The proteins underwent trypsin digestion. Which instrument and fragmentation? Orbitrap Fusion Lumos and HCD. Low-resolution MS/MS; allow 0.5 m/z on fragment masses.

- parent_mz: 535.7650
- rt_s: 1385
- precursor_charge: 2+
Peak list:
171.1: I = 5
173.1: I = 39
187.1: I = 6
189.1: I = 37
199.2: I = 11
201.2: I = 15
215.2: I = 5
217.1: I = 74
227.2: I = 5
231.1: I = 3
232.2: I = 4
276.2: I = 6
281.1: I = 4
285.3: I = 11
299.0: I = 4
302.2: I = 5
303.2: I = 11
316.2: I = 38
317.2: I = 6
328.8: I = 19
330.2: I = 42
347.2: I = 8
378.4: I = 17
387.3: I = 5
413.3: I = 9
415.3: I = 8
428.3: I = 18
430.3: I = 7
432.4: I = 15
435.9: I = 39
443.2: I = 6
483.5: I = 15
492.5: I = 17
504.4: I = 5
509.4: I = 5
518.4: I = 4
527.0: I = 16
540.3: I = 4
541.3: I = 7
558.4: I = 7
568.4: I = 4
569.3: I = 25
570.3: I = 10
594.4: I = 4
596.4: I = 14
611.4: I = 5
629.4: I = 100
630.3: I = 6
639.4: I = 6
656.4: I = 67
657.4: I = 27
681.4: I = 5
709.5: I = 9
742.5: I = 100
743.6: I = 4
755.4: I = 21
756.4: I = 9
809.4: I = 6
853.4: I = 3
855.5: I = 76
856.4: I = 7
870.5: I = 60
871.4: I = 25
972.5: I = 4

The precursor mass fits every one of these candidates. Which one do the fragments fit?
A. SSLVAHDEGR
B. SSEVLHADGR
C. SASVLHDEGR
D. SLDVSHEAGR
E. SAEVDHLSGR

The answer is D, SLDVSHEAGR.

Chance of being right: 99%
Peak assignments: 173.1 [a2]; 201.2 [b2]; 215.2 [y2-NH3]; 232.2 [y2]; 285.3 [y5++ or y3-H2O]; 303.2 [y3]; 316.2 [b3]; 328.8 [y6++]; 378.4 [y7++]; 387.3 [a4]; 415.3 [b4]; 432.4 [y4]; 435.9 [y8++]; 483.5 [y9-H2O++]; 492.5 [y9++]; 527.0 [parent-H2O++]; 569.3 [y5]; 570.3 [y5 13C]; 611.4 [a6]; 656.4 [y6]; 657.4 [y6 13C]; 755.4 [y7]; 756.4 [y7 13C]; 853.4 [y8-NH3]; 870.5 [y8]; 871.4 [y8 13C]